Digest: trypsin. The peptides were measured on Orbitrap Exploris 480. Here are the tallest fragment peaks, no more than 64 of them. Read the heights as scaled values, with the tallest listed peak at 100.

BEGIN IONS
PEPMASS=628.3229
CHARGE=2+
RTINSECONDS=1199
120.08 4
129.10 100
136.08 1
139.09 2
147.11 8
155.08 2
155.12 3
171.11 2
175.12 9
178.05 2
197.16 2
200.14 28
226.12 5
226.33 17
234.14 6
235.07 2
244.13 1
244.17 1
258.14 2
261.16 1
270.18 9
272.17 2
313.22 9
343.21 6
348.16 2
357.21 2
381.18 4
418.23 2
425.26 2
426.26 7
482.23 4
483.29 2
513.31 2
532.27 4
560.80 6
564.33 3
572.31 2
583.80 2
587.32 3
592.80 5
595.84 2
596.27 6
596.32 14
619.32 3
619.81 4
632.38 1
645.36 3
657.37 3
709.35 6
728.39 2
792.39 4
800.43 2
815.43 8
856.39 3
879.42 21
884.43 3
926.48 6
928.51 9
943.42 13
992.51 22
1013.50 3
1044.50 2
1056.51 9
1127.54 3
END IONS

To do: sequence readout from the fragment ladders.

Charge 2+ and m/z 628.3229 put the neutral mass of the precursor at 1254.631 Da.

The y ions, taken from the C-terminus, build up from water plus a proton (19.018):
y1 147.11: +128.09 = K
y2 234.14: +87.03 = S
y3 381.18: +147.04 = M(+15.99)
y4 482.23: +101.05 = T
y5 596.27: +114.04 = N
y6 709.35: +113.08 = L/I
y7 856.39: +147.04 = M(+15.99)
y8 943.42: +87.03 = S
y9 1056.51: +113.09 = L/I
Spacing between the final y ion and MH+: 199.13 = maybe A + K; order not shown

b series, read from the N-terminus, beginning at a proton (1.007):
b2 200.14: +199.13 = maybe A + K; order not shown
b3 313.22: +113.08 = L/I

Result: [199.13]LSM(ox)LNTM(ox)SK, incomplete where a mass is shown. L = Leu or Ile.

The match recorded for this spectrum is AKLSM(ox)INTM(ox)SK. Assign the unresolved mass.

- AK: calculated 199.132, observed 199.13
The whole peptide comes to 1254.631 Da, against 1254.631 measured.

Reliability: firm
Ion assignments: {"147.11": "y1", "234.14": "y2", "381.18": "y3", "482.23": "y4", "596.27": "y5", "709.35": "y6", "856.39": "y7", "943.42": "y8", "1056.51": "y9", "592.80": "y10++", "200.14": "b2", "313.22": "b3", "129.10": "y1-H2O", "418.23": "y4-CH4SO", "532.27": "y5-CH4SO", "645.36": "y6-CH4SO", "792.39": "y7-CH4SO", "879.42": "y8-CH4SO", "992.51": "y9-CH4SO", "560.80": "y10-CH4SO++", "583.80": "y10-H2O++", "483.29": "b5-CH4SO", "596.32": "parent-CH4SO++", "619.32": "parent-H2O++", "619.81": "parent-NH3++", "348.16": "LSM(ox) internal"}